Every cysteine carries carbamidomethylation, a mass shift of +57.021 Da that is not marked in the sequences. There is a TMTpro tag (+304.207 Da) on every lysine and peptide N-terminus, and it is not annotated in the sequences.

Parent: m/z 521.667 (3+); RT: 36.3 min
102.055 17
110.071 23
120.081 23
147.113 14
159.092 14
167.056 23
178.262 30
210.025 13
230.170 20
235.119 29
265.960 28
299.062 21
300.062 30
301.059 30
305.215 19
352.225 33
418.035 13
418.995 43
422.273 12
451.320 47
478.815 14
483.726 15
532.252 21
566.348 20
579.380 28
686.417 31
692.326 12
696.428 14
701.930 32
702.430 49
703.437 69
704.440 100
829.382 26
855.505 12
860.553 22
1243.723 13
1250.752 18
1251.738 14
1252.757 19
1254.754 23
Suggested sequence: RLEPAIQK, fairly confident, 90%
Molecular formula: C58[13C]14H125N15[15N]4O18
Explained intensity: 26%
Bond coverage: 3 of 7
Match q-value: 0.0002
From protein: Syntaxin-17 (Stx17, Q9D0I4)
Position in protein: 12-19
Species: Mus musculus
Precursor neutral mass: 1561.979 Da
Fragment ions:
102.06: imm(E)
305.22: tag ion
352.23: b3++
451.32: y1
579.38: y2
686.42: b3-NH3
703.44: b3
860.55: y5

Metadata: The analysed material came from Mus musculus. The sample: material: heart. Peptides were generated by digestion with trypsin. Setup: Orbitrap Fusion Lumos, HCD.